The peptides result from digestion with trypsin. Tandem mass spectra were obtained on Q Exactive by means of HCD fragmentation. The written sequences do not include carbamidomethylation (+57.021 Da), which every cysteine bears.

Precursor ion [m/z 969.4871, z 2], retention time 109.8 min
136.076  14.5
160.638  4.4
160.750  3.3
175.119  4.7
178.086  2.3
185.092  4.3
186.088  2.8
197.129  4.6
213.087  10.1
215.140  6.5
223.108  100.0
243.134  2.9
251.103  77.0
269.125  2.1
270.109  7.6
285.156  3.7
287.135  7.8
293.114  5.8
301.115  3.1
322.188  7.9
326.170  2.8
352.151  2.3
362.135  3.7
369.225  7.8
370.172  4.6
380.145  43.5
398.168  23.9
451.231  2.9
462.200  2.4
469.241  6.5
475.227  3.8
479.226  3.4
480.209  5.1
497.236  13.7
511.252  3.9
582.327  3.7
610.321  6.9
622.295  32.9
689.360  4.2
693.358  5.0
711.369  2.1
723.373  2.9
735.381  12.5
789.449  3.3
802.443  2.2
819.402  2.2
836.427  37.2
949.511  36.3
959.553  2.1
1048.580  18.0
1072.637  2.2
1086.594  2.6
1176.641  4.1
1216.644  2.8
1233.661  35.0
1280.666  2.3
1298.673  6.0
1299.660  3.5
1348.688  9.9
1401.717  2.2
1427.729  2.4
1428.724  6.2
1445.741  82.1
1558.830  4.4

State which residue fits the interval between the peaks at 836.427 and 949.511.
A difference of 113.084 is observed; it matches leucine or isoleucine (L/I), residue mass 113.084.

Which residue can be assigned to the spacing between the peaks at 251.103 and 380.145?
The distance between the peaks is 129.042, which fits the residue mass of glutamate (E), 129.043.

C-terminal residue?
Phenylalanine, symbol F.

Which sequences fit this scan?
1. SYELPDGQVITIGNERF: very strong

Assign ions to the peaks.
imm Y (136.08), internal PD-CO (185.09), internal GQ (186.09), internal IT-H2O (197.13), internal PD (213.09), internal IT (215.14), a2 (223.11), internal EL (243.13), b2 (251.10), internal PDG (270.11), internal GQV (285.16), internal YE (293.11), internal DGQ (301.12), y2 (322.19), internal LPD (326.17), a3 (352.15), b3-H2O (362.14), b3 (380.15), internal PDGQ (398.17), y3 (451.23), internal PDGQV (497.24), internal PDGQVI (610.32), y5 (622.30), y13++ (723.37), y6 (735.38), y7-NH3 (819.40), y7 (836.43), y8 (949.51), y9 (1048.58), y10 (1176.64), y11-NH3 (1216.64), y11 (1233.66), b12-H2O (1298.67), b12-NH3 (1299.66), y12 (1348.69), y13-H2O (1427.73), y13-NH3 (1428.72), y13 (1445.74), y14 (1558.83)

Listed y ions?
y2, y3, y5, y6, y7, y8, y9, y10, y11, y12, y13 and y14.

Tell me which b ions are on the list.
b2 and b3.